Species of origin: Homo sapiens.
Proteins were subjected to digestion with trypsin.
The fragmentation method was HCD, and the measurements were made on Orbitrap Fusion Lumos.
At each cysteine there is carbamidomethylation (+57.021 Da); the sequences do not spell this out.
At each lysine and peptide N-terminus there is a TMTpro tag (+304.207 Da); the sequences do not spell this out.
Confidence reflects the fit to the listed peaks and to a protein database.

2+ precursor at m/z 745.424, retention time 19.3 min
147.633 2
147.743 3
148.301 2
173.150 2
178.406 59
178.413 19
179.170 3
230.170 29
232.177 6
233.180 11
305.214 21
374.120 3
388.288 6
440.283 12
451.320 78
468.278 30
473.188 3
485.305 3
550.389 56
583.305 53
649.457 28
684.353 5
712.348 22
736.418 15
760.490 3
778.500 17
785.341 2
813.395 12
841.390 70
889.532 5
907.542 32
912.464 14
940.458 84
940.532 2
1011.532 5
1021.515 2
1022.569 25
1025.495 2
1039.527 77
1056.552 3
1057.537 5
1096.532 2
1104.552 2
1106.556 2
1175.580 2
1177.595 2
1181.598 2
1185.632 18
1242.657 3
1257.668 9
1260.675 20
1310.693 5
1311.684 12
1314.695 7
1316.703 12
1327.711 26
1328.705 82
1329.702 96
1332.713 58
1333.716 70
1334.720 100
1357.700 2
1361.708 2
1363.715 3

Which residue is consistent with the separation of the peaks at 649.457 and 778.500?
A difference of 129.043 is observed; it matches glutamate (E), residue mass 129.043.

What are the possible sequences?
1) YDEEVVK [0.99]

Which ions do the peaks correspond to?
940.458 [b5+] | 451.320 [y1+] | 1039.527 [b6+] | 841.390 [b4+] | 550.389 [y2+] | 583.305 [b2+] | 907.542 [y5+] | 468.278 [b1+] | 649.457 [y3+] | 1022.569 [y6+] | 712.348 [b3+] | 305.214 [intact tag] | 778.500 [y4+] | 736.418 [p-H2O++] | 912.464 [a5+] | 813.395 [a4+] | 440.283 [a1+] | 1011.532 [a6+] | 889.532 [y5-H2O+] | 684.353 [a3+] | 374.120 [int DEE] | 760.490 [y4-H2O+] | 473.188 [int DEEV] | 1021.515 [b6-H2O+]

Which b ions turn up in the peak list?
b1, b2, b3, b4, b5 and b6.

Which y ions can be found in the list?
y1, y2, y3, y4, y5 and y6.

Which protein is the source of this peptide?
C-Jun-amino-terminal kinase-interacting protein 3 (MAPK8IP3, Q9UPT6), residues 47 to 53; number of other genes with the same peptide: 1.